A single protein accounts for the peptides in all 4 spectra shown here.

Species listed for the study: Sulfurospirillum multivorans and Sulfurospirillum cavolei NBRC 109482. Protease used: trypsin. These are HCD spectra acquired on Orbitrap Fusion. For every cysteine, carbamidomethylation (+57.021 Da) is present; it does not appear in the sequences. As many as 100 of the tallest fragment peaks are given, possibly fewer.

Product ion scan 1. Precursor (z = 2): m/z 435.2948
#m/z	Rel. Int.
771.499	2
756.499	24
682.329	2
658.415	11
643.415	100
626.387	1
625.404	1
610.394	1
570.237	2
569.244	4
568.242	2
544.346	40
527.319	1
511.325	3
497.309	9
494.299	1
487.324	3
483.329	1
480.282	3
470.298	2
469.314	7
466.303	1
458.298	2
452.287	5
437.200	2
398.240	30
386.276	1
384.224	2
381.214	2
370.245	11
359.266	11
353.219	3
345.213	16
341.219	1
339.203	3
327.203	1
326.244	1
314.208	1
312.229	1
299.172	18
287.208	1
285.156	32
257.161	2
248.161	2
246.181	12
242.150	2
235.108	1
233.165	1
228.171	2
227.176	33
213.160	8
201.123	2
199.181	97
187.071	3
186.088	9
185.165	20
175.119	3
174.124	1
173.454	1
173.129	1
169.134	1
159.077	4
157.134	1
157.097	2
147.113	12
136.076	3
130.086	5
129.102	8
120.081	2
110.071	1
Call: LLVGQLVK [99%]
Identified fragments: 643.42 -> y6+; 199.18 -> a2+; 544.35 -> y5+; 227.18 -> b2+; 285.16 -> int(VGQ); 398.24 -> int(LVGQ); 756.50 -> y7+; 185.17 -> int(LV-CO); 299.17 -> int(GQL); 246.18 -> y2+; 147.11 -> y1+; 359.27 -> y3+; 186.09 -> int(GQ); 129.10 -> y1-H2O+; 213.16 -> int(LV); 469.31 -> y4-H2O+; 130.09 -> y1-NH3+; 487.32 -> y4+; 511.33 -> b5+; 470.30 -> y4-NH3+; 242.15 -> int(QL); 157.10 -> int(VG); 228.17 -> y2-H2O+; 626.39 -> y6-NH3+; 483.33 -> a5+; 341.22 -> int(QLV); 494.30 -> b5-NH3+; 527.32 -> y5-NH3+; 326.24 -> b3+

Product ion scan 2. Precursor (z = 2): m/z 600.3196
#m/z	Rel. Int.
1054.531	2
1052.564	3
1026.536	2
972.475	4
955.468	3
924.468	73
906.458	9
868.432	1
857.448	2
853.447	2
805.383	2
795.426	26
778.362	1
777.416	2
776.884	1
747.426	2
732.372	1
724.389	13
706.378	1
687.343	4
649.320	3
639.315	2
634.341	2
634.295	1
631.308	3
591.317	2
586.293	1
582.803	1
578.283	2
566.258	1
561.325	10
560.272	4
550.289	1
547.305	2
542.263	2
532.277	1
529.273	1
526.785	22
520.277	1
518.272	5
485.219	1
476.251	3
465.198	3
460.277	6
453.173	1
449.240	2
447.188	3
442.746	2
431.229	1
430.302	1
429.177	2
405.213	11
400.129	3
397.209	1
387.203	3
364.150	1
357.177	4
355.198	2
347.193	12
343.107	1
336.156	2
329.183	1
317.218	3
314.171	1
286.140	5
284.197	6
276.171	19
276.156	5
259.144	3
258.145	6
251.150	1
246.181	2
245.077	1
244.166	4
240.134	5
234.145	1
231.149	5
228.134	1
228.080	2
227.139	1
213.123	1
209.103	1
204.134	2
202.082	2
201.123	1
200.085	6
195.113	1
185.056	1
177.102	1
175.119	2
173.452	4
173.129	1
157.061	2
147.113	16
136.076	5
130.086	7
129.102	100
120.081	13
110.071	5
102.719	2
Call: FKEAYTLAEK [99%]
Identified fragments: 129.10 -> y1-H2O+; 795.43 -> y7+; 526.79 -> y9++; 276.17 -> b2+; 147.11 -> y1+; 724.39 -> y6+; 120.08 -> imm(F); 347.19 -> y3+; 405.21 -> b3+; 561.33 -> y5+; 130.09 -> y1-NH3+; 258.15 -> y2-H2O+; 460.28 -> y4+; 136.08 -> imm(Y); 276.16 -> y2+; 518.27 -> y9-NH3++; 259.14 -> b2-NH3+; 1052.56 -> y9+; 387.20 -> b3-H2O+; 465.20 -> int(EAYT); 476.25 -> b4+; 591.32 -> prec-H2O++; 777.42 -> y7-H2O+; 639.32 -> b5+; 336.16 -> int(AYT); 449.24 -> int(AYTL); 853.45 -> b7+; 706.38 -> y6-H2O+; 364.15 -> int(EAY); 329.18 -> y3-H2O+; 314.17 -> int(LAE)

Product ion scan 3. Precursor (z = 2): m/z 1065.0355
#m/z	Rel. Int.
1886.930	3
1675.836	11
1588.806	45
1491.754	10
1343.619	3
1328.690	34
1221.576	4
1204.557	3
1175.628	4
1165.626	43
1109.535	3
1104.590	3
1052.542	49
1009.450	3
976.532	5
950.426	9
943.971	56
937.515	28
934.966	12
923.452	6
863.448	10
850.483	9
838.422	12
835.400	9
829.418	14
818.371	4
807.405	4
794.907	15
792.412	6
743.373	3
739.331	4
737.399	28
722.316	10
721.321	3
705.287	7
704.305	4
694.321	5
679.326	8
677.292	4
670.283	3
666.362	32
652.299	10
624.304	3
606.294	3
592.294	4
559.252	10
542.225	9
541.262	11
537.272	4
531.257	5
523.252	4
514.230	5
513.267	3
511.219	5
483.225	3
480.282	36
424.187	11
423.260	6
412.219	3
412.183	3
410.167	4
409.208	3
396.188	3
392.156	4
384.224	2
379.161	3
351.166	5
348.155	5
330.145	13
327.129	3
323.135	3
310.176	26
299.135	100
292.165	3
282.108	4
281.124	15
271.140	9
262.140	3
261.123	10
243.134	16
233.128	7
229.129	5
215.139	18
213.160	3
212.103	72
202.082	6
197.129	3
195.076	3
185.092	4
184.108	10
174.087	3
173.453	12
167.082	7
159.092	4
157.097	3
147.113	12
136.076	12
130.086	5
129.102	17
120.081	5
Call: LEPNSPYYLDSLAWGLYK [99%]
Identified fragments: 299.14 -> int(PNS); 212.10 -> int(PN); 943.97 -> y16++; 1052.54 -> y9+; 1588.81 -> y13+; 1165.63 -> y10+; 480.28 -> y4+; 1328.69 -> y11+; 666.36 -> y5+; 737.40 -> y6+; 937.52 -> y8+; 310.18 -> y2+; 215.14 -> a2+; 129.10 -> y1-H2O+; 243.13 -> b2+; 794.91 -> y13++; 281.12 -> int(PNS-H2O); 829.42 -> y14-H2O++; 330.15 -> int(SPY-H2O); 147.11 -> y1+; 136.08 -> imm(Y); 838.42 -> y14++; 934.97 -> y16-H2O++; 1675.84 -> y14+; 424.19 -> int(PYY); 541.26 -> b5+; 1491.75 -> y12+; 184.11 -> int(PN-CO); 722.32 -> int(PNSPYY); 261.12 -> int(PY); 559.25 -> int(PNSPY); 652.30 -> int(PYYLD); 850.48 -> y7+; 167.08 -> int(SP-H2O); 233.13 -> int(PY-CO); 423.26 -> y3+; 202.08 -> int(NS); 348.16 -> int(SPY); 130.09 -> y1-NH3+; 511.22 -> int(SPYY); 537.27 -> int(PYYL); 159.09 -> imm(W); 523.25 -> b5-H2O+; 739.33 -> int(PYYLDS); 185.09 -> int(SP); 396.19 -> int(PNSP); 157.10 -> int(SP-CO); 513.27 -> a5+; 292.17 -> y2-H2O+; 174.09 -> int(NS-CO); 1886.93 -> y16+

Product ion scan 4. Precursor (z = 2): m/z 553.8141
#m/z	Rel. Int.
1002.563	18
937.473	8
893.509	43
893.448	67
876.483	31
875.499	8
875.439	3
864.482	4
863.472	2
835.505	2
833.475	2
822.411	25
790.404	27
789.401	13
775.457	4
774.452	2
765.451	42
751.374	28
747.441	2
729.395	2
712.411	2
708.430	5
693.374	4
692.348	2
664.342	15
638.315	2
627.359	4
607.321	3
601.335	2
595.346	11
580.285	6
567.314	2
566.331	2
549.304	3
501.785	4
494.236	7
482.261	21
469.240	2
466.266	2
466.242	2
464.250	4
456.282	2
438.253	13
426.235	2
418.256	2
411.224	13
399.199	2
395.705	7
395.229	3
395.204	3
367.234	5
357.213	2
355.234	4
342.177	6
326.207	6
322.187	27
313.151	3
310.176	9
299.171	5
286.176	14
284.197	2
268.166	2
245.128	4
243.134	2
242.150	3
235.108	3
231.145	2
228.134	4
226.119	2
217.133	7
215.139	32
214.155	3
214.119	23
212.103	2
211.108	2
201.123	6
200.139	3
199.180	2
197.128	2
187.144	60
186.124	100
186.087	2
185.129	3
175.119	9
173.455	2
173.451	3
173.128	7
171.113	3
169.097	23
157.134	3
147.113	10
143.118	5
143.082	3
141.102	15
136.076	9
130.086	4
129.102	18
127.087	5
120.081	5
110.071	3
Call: NVQGLIATYK [99%]
Identified fragments: 186.12 -> a2+; 893.51 -> y8+; 765.45 -> y7+; 876.48 -> y8-NH3+; 214.12 -> b2+; 482.26 -> y4+; 129.10 -> y1-H2O+; 438.25 -> y8-H2O++; 411.22 -> y3+; 595.35 -> y5+; 147.11 -> y1+; 136.08 -> imm(Y); 310.18 -> y2+; 875.50 -> y8-H2O+; 342.18 -> b3+; 708.43 -> y6+; 299.17 -> int(QGL); 130.09 -> y1-NH3+; 355.23 -> int(GLIA); 464.25 -> y4-H2O+; 399.20 -> b4+; 284.20 -> int(GLI); 747.44 -> y7-H2O+
Probably co-isolated: TLAASGIGDFR (2+, m/z 554.29): 175.12 -> y1+; 215.14 -> b2+; 286.18 -> b3+; 322.19 -> y2+; 357.21 -> b4+; 494.24 -> y4+; 607.32 -> y5+; 664.34 -> y6+; 751.37 -> y7+; 822.41 -> y8+; 893.45 -> y9+

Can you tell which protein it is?
Uncharacterized protein (SMUL_1627, A0AA86DZU4, Sulfurospirillum multivorans).

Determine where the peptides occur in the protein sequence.
LLVGQLVK (107-114), NVQGLIATYK (218-227), FKEAYTLAEK (279-288), LEPNSPYYLDSLAWGLYK (366-383).

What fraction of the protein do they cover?
Coverage = 46/421 residues = 11%.